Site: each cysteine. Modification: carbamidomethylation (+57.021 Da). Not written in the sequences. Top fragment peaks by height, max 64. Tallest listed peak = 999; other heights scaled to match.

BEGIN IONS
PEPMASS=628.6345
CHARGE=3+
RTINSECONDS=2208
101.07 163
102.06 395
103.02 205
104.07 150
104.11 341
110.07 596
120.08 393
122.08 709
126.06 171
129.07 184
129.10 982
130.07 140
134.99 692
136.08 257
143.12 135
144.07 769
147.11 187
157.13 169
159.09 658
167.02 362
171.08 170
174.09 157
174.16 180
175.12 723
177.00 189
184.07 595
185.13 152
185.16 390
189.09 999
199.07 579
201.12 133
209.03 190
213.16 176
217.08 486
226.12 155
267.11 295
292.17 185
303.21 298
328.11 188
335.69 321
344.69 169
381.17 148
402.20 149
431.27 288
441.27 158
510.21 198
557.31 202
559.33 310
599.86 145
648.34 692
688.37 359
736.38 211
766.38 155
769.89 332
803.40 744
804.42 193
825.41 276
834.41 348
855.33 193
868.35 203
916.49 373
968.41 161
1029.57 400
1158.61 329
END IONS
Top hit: DTEGWHELIDEQQKR
Estimated confidence: near certain
Elemental formula: C80H122N24O29
Calculated mass: 1882.8810 Da
Matched intensity: 53%
Measured neutral mass: 1882.882 Da
Order not fixed by the main ion series: D1-T2, G4-W5
Peak annotations:
immonium Q 101.07
immonium E 102.06
immonium H 110.07
immonium W 159.09
y1 175.12
a2 189.09
b2-18 199.07
b2 217.08
HE internal 267.11
y2 303.21
b3-18 328.11
y5-18^2 335.69
y5^2 344.69
GWH internal 381.17
y6^2 402.20
y3 431.27
EGWH internal 510.21
y4 559.33
y10^2 648.34
y5 688.37
y12^2 769.89
y6 803.40
y13-18^2 825.41
y13^2 834.41
b7 855.33
y7 916.49
b8 968.41
y8 1029.57
y9 1158.61

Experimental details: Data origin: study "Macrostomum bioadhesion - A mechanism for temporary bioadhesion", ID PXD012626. Sample source (organism): Macrostomum lignano. Experimental condition: strain: DV1. Cleaved with trypsin. Spectra were acquired by HCD fragmentation; the instrument was Q Exactive.